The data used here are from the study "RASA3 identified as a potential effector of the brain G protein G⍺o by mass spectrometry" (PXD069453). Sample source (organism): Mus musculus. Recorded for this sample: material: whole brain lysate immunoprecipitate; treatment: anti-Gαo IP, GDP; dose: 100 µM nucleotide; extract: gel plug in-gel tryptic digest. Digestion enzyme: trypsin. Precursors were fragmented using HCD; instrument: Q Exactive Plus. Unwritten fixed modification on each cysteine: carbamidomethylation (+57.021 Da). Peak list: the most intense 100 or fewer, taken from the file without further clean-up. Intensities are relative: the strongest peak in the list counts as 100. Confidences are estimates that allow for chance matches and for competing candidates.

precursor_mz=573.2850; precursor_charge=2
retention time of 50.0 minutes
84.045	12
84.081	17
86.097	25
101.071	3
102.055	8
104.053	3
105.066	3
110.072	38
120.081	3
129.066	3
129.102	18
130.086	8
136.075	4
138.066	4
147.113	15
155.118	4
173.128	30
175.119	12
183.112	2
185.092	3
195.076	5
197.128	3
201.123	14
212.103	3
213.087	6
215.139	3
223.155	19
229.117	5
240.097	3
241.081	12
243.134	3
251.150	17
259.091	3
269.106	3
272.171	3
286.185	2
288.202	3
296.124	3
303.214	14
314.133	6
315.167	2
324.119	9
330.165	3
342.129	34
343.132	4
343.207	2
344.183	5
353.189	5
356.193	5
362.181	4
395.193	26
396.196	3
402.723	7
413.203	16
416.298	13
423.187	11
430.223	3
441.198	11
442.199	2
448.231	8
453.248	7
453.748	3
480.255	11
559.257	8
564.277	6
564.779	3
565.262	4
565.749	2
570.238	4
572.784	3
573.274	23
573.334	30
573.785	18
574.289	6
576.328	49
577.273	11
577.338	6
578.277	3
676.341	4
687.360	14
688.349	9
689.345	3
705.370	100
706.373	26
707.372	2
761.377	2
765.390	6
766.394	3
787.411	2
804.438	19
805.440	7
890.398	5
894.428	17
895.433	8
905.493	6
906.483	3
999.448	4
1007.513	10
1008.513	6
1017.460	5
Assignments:
ion	m/z
y1	147.113
y2	303.214
y3	416.298
y4	576.328
y5	705.370
y5++	353.189
y6	804.438
y6++	402.723
y7	905.493
y7++	453.248
b2	241.081
b3	342.129
b4	441.198
b5	570.238
b8	999.448
y1-H2O	129.102
y1-NH3	130.086
y2-NH3	286.185
y5-H2O	687.360
y5-NH3	688.349
y5-H2O++	344.183
y6-NH3	787.411
b3-H2O	324.119
b4-H2O	423.187
a1	84.045
a2	213.087
a3	314.133
a4	413.203
parent-H2O++	564.277
int. TV-CO	173.128
int. TV-H2O	183.112
int. TV	201.123
int. VE	229.117
int. ETV	330.165
int. CLR	430.223
imm(K-NH3)	84.081
imm(L/I)	86.097
imm(Q)	101.071
imm(E)	102.055
b3 13C	343.132
b4 13C	442.199
y7++ 13C	453.748
parent-H2O++ 13C	564.779
y5 13C	706.373
y5 13C2	707.372
y6 13C	805.440
Call: (pyro)-QETVECLRK (99%)
Modifications: cyclisation to pyroglutamate on the N-terminus
Monoisotopic mass: 1144.5547 Da
Precursor error: +0.7 ppm
Share of listed intensity explained: 60%
Bond coverage: 7 of 8
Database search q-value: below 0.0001
Taxon: Mus musculus
Precursor neutral mass: 1144.555 Da